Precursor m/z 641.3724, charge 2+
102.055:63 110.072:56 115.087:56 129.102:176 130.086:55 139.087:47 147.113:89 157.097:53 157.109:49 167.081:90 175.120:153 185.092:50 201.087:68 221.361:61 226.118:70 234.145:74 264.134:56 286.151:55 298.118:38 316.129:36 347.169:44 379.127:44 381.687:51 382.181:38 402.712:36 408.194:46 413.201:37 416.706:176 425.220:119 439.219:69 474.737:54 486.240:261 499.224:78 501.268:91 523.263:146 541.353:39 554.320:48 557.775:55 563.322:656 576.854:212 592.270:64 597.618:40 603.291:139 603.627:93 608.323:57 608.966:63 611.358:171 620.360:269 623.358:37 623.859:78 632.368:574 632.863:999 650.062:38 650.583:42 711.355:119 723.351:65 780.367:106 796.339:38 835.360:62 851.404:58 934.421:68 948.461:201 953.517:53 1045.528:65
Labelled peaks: 175.120 [y1 +R], 541.353 [y5], 576.854 [y10²⁺], 286.151 [b2 +ER], 486.240 [b4 +EA], 554.320 [b10²⁺], 157.109 [y1-H2O], 102.055 [a1], 632.368 [precursor-H2O²⁺], 632.863 [precursor-NH3²⁺]
Ranked matches:
1. EREAVRPGVLR (90%)
PTMs: none | Molecular formula: C54H96N20O16 | Precursor error: -0.8 ppm | Matched intensity: 34% | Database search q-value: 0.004 | Source protein: 2-aminoethanethiol dioxygenase (ADO, Q96SZ5) | Location: 161-171 | Taxon: Homo sapiens

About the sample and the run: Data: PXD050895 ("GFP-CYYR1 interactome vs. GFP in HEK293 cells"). Species: Homo sapiens. Conditions of this sample: strain: HEK293; material: cell lysate; extract: GFP-Trap affinity pull-down. Digestion: trypsin. Instrument used: Q Exactive HF-X. Fragmentation used: HCD.